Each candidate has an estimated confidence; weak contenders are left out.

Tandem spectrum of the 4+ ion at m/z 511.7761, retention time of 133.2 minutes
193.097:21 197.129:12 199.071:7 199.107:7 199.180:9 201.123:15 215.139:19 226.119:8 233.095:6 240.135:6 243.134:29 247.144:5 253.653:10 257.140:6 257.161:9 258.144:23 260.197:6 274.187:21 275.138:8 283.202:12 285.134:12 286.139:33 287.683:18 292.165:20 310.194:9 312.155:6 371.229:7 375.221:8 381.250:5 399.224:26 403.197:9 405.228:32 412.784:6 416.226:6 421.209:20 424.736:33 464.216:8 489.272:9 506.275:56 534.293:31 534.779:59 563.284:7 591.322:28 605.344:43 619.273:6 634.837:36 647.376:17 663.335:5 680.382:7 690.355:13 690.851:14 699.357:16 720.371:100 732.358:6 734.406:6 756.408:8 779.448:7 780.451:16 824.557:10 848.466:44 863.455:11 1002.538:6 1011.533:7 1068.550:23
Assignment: YKEILESLGYKDVTMVR (high, 99%)
Monoisotopic mass: 2043.0711 Da | Matched intensity: 71% | Backbone bonds with an ion: 14 of 16 | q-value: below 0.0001 | Protein match: Bacteriochlorophyllide d C-20 methyltransferase (bchU, Q8KGE0) | Species: Chlorobaculum tepidum | Neutral mass: 2043.075 Da
Ion assignments: 274.187 = y(2) | 405.228 = y(3) | 506.275 = y(4) | 605.344 = y(5) | 720.371 = y(6) | 848.466 = y(7) | 424.736 = y(7)^2 | 1011.533 = y(8) | 1068.550 = y(9) | 534.779 = y(9)^2 | 591.322 = y(10)^2 | 634.837 = y(11)^2 | 699.357 = y(12)^2 | 292.165 = b(2) | 421.209 = b(3) | 534.293 = b(4) | 647.376 = b(5) | 863.455 = b(7) | 257.161 = y(2)-17 | 416.226 = y(7)-17^2 | 690.355 = y(12)-18^2 | 690.851 = y(12)-17^2 | 275.138 = b(2)-17 | 403.197 = b(3)-18 | 201.123 = internal-SL | 215.139 = internal-EI-28 | 233.095 = internal-TM | 240.135 = internal-KE-18 | 243.134 = internal-EI | 258.144 = internal-KE | 371.229 = internal-KEI | 464.216 = internal-GYKD

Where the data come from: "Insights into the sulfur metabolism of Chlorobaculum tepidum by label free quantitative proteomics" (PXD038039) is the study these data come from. This one is from Chlorobaculum tepidum TLS. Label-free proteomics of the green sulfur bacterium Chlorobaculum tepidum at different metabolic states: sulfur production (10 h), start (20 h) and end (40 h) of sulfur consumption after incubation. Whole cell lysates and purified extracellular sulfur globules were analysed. Conditions of this sample: material: whole cell lysate; time: 20 hours post incubation. Protease used: trypsin. The technique used to fragment the peptides was HCD.